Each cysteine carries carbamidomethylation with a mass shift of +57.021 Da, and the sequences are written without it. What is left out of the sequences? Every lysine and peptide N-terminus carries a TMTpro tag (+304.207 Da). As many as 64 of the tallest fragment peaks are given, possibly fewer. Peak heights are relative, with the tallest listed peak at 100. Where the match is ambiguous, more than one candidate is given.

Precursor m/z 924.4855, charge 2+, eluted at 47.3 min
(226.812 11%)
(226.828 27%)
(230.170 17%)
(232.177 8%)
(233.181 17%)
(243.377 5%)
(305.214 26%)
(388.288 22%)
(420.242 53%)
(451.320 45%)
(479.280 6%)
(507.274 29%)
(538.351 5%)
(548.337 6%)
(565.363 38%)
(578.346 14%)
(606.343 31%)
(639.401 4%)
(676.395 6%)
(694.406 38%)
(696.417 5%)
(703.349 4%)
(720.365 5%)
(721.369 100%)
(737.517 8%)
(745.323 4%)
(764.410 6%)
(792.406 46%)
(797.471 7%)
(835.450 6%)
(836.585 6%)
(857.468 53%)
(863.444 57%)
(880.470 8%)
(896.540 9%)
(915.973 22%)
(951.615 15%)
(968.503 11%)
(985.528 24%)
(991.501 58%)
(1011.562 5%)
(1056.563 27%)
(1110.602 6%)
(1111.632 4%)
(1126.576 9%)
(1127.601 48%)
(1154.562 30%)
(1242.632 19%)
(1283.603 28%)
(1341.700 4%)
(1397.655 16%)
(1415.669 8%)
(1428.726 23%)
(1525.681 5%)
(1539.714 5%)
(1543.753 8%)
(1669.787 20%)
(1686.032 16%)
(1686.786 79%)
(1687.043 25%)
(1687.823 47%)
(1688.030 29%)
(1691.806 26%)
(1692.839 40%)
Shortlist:
* DSVDAAQYENK, probability 99%
Mods: only the fixed ones
Formula: C67[13C]14H128N16[15N]4O28
Calculated monoisotopic mass: 1846.9558 Da
Precursor mass error: +0.3 ppm
Matched intensity: 63%
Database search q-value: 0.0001
Protein match: 30S ribosomal protein S1 (B9G79_12765, A0A1Z3NA98)
Explained peaks: b4 (721.369), b7 (991.501), b6 (863.444), b1 (420.242), y4 (857.468), y7 (1127.601), b5 (792.406), y1 (451.320), y3 (694.406), y2 (565.363), b3 (606.343), b8 (1154.562), b2 (507.274), b9 (1283.603), y6 (1056.563), tag ion (305.214), y5 (985.528), y10 (1428.726), p-NH3++ (915.973), y8 (1242.632), b10 (1397.655), a3 (578.346), y5-NH3 (968.503), a8 (1126.576), y3-H2O (676.395), a2 (479.280), y2-NH3 (548.337), a6 (835.450), a5 (764.410), y9 (1341.700)
Apparently also in the isolation window: KVDVTGTSK (2+), giving y2 (538.351), y3 (639.401), y4 (696.417), y5 (797.471), b2 (836.585), y6 (896.540), b3 (951.615), y7 (1011.562)

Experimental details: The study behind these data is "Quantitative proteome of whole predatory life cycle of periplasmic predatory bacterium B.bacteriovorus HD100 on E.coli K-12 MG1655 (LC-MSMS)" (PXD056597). The sample analysed here came from Bdellovibrio bacteriovorus HD100. Conditions of this sample: strain: HD100 and K-12 MG1655; material: cell pellet; genotype: wild type; medium: Ca/HEPES buffer. Protease: trypsin. Mass spectrometer used: Orbitrap Fusion Lumos.